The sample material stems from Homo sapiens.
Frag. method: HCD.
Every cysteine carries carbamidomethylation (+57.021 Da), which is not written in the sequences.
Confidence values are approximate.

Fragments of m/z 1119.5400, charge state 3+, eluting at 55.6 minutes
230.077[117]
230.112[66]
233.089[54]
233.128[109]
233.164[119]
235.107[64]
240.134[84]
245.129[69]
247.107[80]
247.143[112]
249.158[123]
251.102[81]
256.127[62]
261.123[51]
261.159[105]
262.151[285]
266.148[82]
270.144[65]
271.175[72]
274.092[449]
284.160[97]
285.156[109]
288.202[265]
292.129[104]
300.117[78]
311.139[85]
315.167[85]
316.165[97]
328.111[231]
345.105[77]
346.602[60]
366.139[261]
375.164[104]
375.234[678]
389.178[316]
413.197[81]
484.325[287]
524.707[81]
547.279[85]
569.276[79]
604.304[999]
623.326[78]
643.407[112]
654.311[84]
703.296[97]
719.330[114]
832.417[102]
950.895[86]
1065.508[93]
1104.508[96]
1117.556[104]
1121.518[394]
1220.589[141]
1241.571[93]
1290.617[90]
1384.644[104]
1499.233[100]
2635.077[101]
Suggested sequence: YTQPYQGSSVTLSTEAFLYVGTMLDGGDLSR (prob. 0.90)
Modifications: none
Elemental formula: C148H226N36O51S
Theoretical neutral mass: 3355.5918 Da
Mass error: +1.9 ppm
Bond coverage: 8 of 30
Species: Homo sapiens
Precursor neutral mass: 3355.598 Da
Residues whose order the peaks leave open: Y1-Y19, G21-M23, G27-D28, S30-R31
Peak labels: 262.151 -> y2 | 375.234 -> y3 | 547.279 -> y5 | 604.304 -> y6 | 719.330 -> y7 | 832.417 -> y8 | 1121.518 -> y11 | 1220.589 -> y12 | 247.107 -> b2-H2O | 375.164 -> b3-H2O | 230.077 -> internal DGG | 345.105 -> internal DGGD